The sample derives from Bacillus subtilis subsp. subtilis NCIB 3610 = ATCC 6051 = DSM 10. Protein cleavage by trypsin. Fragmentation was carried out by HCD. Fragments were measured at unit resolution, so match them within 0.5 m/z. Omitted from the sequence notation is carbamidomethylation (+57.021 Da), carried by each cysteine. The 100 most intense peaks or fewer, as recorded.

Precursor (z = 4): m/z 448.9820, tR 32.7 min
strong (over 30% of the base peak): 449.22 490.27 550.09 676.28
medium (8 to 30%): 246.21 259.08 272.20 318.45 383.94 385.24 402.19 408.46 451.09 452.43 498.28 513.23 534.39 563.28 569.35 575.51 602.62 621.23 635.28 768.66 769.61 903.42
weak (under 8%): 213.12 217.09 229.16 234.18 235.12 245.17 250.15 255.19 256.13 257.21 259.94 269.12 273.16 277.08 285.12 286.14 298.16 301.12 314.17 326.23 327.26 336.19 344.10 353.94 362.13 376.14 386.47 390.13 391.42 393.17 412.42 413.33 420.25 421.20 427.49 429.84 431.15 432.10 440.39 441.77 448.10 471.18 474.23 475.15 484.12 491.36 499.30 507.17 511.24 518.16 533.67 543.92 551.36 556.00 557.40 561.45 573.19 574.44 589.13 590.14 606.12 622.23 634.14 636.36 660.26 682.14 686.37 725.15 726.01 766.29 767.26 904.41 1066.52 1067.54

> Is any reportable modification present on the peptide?
No, nothing to report.

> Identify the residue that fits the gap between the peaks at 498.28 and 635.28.
Gap: 137.00 | Match: histidine (H) | Residue mass: 137.06

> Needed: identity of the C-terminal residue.
Arginine, symbol R.

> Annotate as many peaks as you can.
y2 272.20
y3 385.24
y4 498.28
y5 635.28
y6 766.29
y7 903.42
y7^2 452.43
y8 1066.52
y8^2 533.67
y9^2 602.62
y10^2 676.28
y10^3 451.09
y12^3 513.23
b3 257.21
b4 344.10
b6-NH3 573.19
a3 229.16
y4 iso1 499.30
y5 iso1 636.36
y6 iso1 767.26
y7 iso1 904.41
y8 iso1 1067.54

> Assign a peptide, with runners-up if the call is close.
1) AGQSVFHYHMHIIPR (0.99)